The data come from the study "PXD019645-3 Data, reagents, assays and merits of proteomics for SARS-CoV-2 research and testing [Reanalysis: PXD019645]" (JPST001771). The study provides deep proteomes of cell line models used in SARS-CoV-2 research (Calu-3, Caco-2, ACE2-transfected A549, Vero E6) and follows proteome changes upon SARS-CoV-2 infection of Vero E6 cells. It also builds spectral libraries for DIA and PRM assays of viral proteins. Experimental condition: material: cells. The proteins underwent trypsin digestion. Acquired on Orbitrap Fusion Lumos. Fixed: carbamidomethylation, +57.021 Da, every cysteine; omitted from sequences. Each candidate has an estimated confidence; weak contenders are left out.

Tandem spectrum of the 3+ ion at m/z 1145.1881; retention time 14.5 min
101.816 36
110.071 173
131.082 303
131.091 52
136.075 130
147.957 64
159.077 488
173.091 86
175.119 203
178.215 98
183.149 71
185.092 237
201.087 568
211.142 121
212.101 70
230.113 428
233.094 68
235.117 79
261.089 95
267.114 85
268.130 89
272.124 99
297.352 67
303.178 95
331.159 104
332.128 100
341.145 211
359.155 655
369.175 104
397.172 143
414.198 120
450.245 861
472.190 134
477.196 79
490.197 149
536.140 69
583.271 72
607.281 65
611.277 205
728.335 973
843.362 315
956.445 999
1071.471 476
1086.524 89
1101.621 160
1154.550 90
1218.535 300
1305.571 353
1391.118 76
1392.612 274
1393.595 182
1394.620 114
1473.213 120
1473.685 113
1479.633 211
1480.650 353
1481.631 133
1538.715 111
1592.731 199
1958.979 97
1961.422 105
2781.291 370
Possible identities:
  SAAEMYGSVTEHPSPSPLLSSSFDLDYDFQR (confidence 0.99)
PTMs: none
Molecular formula: C151H221N37O53S
Monoisotopic mass: 3432.5456 Da
Error: -0.9 ppm
Share of listed intensity explained: 78%
Bond coverage: 18 of 30
Precursor neutral mass: 3432.542 Da
Order not shown by the fragments: S1-A2, G7-E11, H12-L18, Y27-D28
Marked peaks: 110.071 = imm(H), 131.082 = a2, 136.075 = imm(Y), 159.077 = b2, 173.091 = int AE-CO, 175.119 = y1, 183.149 = int PL-CO, 185.092 = int PS, 201.087 = int AE, 211.142 = int PL, 212.101 = b3-H2O, 230.113 = b3, 233.094 = int EM-CO, 235.117 = int HP, 261.089 = int EM, 272.124 = int AAE, 303.178 = y2, 331.159 = a4, 332.128 = int AEM, 341.145 = b4-H2O, 359.155 = b4, 369.175 = int PSPS, 450.245 = y3, 472.190 = b5-H2O, 490.197 = b5, 728.335 = y5, 843.362 = y6, 956.445 = y7, 1071.471 = y8, 1154.550 = y20++, 1218.535 = y9, 1305.571 = y10, 1392.612 = y11, 1479.633 = y12, 1592.731 = y13, 2781.291 = y25